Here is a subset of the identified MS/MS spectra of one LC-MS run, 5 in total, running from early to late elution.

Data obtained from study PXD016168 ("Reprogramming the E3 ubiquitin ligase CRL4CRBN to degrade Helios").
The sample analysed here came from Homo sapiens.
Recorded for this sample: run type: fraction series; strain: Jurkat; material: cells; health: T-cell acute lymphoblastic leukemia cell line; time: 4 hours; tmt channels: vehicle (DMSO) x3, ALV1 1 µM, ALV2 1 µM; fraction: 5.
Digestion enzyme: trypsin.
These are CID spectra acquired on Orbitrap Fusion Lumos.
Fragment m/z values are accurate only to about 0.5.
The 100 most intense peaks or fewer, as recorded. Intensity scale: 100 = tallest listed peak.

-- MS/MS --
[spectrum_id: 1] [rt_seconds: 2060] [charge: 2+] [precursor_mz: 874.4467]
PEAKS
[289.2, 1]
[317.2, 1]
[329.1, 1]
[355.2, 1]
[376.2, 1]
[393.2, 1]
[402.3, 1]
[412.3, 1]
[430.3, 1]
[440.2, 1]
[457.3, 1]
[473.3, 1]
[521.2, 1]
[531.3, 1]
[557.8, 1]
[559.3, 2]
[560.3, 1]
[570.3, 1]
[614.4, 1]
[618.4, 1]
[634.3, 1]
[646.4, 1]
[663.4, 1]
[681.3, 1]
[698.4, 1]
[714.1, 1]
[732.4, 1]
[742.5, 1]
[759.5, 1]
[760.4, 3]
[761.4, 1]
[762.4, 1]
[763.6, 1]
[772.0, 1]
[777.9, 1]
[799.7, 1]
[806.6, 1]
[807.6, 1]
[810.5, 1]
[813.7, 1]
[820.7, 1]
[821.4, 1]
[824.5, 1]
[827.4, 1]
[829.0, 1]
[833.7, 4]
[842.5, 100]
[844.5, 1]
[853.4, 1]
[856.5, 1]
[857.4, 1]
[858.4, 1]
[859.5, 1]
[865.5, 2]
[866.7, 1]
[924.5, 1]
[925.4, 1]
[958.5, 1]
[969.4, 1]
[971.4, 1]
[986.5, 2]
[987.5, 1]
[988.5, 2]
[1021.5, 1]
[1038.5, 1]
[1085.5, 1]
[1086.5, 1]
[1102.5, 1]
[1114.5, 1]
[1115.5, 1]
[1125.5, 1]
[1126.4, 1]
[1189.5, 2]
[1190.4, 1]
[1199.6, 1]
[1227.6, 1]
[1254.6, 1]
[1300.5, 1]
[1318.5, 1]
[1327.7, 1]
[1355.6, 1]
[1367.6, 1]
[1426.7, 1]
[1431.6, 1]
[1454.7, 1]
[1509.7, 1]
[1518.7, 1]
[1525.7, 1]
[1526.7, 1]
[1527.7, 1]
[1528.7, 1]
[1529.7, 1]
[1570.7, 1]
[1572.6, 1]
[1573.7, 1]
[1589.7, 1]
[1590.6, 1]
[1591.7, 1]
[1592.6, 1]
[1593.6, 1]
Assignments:
559.3 b3
560.3 b3 13C
760.4 b5
761.4 b5 13C
Best candidate: [TMT6plex]-SLESNPEQLQAM[Oxidation]R (high)
PTMs: a TMT 6/10/11-plex tag on the N-terminus and oxidation on M12; Cleavages seen: 2 of 12; Residues whose order the peaks leave open: S1-E3, S4-N5, P6-R13

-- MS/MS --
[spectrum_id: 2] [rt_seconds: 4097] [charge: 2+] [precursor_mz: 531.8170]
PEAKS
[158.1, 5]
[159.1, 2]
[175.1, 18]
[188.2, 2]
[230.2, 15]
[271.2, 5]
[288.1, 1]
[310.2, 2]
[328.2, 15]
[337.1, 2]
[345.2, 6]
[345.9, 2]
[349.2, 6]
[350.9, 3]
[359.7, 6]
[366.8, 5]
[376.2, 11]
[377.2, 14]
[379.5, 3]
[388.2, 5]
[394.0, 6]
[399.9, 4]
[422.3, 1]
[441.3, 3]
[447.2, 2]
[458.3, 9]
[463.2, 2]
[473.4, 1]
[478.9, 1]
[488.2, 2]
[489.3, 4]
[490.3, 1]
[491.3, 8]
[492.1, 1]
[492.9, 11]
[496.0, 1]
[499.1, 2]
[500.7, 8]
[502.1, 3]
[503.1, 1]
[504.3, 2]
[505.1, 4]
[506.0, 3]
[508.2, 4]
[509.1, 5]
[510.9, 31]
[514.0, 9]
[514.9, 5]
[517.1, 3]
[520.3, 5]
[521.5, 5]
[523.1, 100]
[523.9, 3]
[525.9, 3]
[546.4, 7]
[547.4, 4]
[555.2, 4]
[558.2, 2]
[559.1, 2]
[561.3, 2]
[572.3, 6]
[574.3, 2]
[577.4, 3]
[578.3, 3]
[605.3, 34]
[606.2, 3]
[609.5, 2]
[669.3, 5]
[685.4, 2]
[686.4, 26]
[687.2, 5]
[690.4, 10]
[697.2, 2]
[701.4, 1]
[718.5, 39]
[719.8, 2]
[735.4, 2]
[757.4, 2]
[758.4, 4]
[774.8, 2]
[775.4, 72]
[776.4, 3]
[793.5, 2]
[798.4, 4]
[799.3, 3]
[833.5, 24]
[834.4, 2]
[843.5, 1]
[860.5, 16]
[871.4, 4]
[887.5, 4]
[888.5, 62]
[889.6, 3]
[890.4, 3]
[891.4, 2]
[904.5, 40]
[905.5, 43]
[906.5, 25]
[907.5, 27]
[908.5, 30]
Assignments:
158.1 y1-NH3
175.1 y1
271.2 y2-NH3
328.2 y3-NH3
345.2 y3
349.2 a1
377.2 b1
441.3 y4-NH3
458.3 y4
463.2 a2
491.3 b2
492.1 b2 13C
523.1 parent-H2O²⁺
572.3 y5
605.3 b3
606.2 b3 13C
669.3 y6-NH3
686.4 y6
687.2 y6 13C
690.4 a4
718.5 b4
757.4 b5-H2O
758.4 b5-NH3
775.4 b5
776.4 b5 13C
860.5 a6
871.4 b6-NH3
888.5 b6
889.6 b6 13C
Best candidate: [TMT6plex]-FNNLGLR (very high)
PTMs: a TMT 6/10/11-plex tag on the N-terminus; Cleavages seen: 6 of 6; Residues whose order the peaks leave open: none

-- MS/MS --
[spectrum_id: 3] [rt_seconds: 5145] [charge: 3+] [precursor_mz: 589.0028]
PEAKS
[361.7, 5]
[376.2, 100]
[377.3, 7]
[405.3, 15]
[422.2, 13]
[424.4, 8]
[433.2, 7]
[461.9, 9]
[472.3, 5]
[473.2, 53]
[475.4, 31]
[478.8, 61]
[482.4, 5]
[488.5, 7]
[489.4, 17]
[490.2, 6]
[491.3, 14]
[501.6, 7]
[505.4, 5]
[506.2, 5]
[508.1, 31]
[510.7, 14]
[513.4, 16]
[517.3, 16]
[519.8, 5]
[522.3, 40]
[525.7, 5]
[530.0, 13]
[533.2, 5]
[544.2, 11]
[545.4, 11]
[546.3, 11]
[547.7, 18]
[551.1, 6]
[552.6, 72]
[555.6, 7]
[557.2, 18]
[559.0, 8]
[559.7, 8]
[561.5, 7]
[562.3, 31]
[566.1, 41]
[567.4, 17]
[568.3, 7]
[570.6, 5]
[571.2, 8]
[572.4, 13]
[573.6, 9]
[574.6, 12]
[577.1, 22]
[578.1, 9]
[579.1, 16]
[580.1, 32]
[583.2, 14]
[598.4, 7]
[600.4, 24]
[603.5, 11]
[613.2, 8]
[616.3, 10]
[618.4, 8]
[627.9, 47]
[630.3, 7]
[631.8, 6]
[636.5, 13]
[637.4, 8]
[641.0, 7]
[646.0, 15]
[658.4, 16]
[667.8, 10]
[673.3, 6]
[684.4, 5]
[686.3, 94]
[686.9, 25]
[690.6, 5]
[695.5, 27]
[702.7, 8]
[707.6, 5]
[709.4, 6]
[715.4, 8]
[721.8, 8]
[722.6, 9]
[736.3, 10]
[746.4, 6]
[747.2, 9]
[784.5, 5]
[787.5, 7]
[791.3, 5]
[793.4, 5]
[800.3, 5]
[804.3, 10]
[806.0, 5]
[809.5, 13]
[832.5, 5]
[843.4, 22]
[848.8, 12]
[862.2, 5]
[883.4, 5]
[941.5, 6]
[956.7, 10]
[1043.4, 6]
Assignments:
376.2 y1
377.3 y1 13C
405.3 y5²⁺
422.2 b6²⁺
461.9 y6²⁺
472.3 b2
475.4 y2
478.8 b7²⁺
522.3 b8²⁺
545.4 y3-NH3
562.3 y3
583.2 parent-H2O³⁺
616.3 b4
646.0 b10²⁺
686.3 b11-H2O²⁺
695.5 b11²⁺
715.4 b5
809.5 y5
843.4 b6
956.7 b7
Best candidate: [TMT6plex]-IEGSVQLSC[Carbamidomethyl]SVK[TMT6plex] (very high)
PTMs: a TMT 6/10/11-plex tag on the N-terminus, carbamidomethylation on C9 and a TMT 6/10/11-plex tag on K12; Cleavages seen: 9 of 11; Residues whose order the peaks leave open: I1-E2, G3-S4

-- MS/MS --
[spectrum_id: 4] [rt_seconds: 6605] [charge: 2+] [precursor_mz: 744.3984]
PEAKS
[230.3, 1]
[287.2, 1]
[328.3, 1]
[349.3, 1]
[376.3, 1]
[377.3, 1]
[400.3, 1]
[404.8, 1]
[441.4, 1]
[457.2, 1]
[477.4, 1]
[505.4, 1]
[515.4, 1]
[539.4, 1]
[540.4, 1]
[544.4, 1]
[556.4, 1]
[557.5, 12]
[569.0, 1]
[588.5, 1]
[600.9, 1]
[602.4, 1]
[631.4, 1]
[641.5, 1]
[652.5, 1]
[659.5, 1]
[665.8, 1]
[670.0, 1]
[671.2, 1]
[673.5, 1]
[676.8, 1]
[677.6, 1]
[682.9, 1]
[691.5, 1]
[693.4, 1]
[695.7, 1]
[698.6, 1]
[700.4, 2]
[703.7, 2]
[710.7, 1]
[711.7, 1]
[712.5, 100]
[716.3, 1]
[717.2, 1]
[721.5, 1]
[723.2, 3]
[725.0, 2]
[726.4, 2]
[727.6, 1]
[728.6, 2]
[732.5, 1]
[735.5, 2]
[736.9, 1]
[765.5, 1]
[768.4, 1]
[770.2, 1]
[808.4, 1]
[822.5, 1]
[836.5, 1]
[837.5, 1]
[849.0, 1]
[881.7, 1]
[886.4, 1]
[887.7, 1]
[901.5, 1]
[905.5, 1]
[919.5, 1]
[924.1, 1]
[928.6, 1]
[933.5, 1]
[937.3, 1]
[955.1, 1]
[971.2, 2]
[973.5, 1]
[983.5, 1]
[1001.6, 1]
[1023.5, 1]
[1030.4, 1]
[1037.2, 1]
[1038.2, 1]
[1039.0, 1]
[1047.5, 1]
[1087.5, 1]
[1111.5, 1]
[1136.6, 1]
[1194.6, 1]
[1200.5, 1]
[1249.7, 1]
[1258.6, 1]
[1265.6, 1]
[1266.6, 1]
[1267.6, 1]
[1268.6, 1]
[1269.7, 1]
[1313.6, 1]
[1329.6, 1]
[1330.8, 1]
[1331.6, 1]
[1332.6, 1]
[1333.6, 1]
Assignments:
723.2 b4
Best candidate: [TMT6plex]-FQM[Oxidation]AYSNLLR (high)
PTMs: a TMT 6/10/11-plex tag on the N-terminus and oxidation on M3; Cleavages seen: 1 of 9; Residues whose order the peaks leave open: F1-A4, Y5-R10

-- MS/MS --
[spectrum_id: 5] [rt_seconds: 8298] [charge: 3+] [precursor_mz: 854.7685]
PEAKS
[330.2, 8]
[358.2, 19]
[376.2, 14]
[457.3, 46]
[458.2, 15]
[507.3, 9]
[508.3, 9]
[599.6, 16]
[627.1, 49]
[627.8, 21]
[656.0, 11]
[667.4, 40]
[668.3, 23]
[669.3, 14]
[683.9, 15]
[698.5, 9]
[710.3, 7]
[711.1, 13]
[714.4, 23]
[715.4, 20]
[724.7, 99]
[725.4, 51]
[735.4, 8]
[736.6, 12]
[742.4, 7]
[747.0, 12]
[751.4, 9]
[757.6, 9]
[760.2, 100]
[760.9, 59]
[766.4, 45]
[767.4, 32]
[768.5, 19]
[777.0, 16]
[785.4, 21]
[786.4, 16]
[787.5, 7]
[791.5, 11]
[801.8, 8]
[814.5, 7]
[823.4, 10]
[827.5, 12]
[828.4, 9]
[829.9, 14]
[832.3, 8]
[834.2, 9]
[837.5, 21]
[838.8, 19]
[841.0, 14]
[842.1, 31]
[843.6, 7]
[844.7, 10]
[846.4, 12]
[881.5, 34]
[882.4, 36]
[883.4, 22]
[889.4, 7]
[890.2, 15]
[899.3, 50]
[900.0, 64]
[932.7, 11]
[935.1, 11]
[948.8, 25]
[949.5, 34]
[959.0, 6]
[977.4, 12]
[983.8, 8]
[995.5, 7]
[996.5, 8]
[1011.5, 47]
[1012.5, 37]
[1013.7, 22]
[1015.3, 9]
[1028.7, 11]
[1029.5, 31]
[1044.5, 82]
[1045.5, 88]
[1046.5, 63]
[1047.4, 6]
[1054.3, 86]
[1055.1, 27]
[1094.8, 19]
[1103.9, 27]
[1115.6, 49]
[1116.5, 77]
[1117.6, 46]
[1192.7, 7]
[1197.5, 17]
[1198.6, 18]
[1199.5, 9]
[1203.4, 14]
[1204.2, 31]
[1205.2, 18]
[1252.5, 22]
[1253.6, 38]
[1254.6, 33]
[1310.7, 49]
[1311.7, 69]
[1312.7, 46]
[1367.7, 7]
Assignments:
330.2 a1
358.2 b1
376.2 y1
457.3 b2
458.2 b2 13C
507.3 y2
599.6 b9²⁺
656.0 b10²⁺
667.4 y3
698.5 b5
724.7 b11²⁺
760.2 b12²⁺
766.4 y4
785.4 b6
841.0 y11²⁺
881.5 y5
882.4 b7
883.4 b7 13C
889.4 y12²⁺
899.3 b14²⁺
948.8 b15²⁺
1011.5 b8
1012.5 b8 13C
1028.7 b16²⁺
1044.5 y6
1115.6 y7
1197.5 b9
1252.5 y8
1310.7 b10
Best candidate: [TMT6plex]-QVPGSSPEWLHAYDVC[Carbamidomethyl]MK[TMT6plex] (very high)
PTMs: a TMT 6/10/11-plex tag on the N-terminus, carbamidomethylation on C16 and a TMT 6/10/11-plex tag on K18; Cleavages seen: 15 of 17; Residues whose order the peaks leave open: P3-S5